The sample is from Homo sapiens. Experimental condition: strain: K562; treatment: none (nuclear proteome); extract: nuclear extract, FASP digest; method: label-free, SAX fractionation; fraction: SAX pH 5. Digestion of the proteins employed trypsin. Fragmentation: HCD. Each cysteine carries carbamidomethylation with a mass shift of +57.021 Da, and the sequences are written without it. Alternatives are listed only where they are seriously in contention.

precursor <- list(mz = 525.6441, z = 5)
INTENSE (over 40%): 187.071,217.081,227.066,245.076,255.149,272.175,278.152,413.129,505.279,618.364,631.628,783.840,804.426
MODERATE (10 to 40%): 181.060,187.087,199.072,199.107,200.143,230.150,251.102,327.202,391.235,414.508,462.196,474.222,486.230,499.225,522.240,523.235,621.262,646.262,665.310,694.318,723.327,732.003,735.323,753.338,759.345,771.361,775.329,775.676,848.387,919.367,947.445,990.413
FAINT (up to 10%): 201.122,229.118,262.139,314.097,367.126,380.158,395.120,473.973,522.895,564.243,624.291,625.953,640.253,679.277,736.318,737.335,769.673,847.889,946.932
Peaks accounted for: 262.14 -> y2 +DK, 486.23 -> y4 +SH, 646.26 -> y5 +C, 759.35 -> y6 +L, 919.37 -> y7 +C, 990.41 -> y8 +A, 564.24 -> y9++ +H, 621.26 -> y10++ +N, 414.51 -> y10+++, 783.84 -> y13++ +PID, 522.90 -> y13+++, 847.89 -> y14++ +K, 946.93 -> y16++ +PT, 631.63 -> y16+++, 665.31 -> y17+++ +T, 694.32 -> y18+++ +S, 737.34 -> y19+++ +E, 775.68 -> y20+++ +D, 775.33 -> y13-NH3++, 272.18 -> a2, 522.24 -> precursor-NH3^5, 327.20 -> internal PTK, 848.39 -> y14++ isotope
ID: WLDESTPTKPIDNHACLCSHDK
Confidence: almost certain
PTMs: only the fixed ones
Monoisotopic mass: 2623.1795 Da
Matched intensity: 34%
Bonds covered: 15 of 21
Species: Homo sapiens